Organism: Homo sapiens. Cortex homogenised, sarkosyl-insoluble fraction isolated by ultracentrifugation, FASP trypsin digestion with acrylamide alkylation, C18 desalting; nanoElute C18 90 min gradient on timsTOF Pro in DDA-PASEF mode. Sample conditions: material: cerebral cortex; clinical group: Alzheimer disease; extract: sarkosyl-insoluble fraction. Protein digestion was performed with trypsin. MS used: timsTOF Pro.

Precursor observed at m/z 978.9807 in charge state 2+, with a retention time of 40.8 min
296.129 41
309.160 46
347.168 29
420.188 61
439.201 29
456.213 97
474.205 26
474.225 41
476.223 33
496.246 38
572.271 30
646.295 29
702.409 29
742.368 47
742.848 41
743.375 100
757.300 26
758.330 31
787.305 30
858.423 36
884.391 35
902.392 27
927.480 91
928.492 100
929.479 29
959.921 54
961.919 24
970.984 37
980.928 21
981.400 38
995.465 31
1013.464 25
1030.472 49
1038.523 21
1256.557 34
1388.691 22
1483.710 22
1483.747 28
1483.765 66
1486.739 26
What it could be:
- AATTEPETTQPEGVVVN(deam)GR, weak, 60%
- another sequence or form, weak, 40%
Observed mass: 1955.947 Da
Annotated peaks:
* 347.168 = y3
* 456.213 = b5-H2O
* 474.225 = b5
* 742.368 = y14++
* 884.391 = b9-H2O
* 902.392 = b9
* 927.480 = y9
* 1030.472 = b10
* 1038.523 = y10-NH3
* 1256.557 = b12
* 1483.747 = y14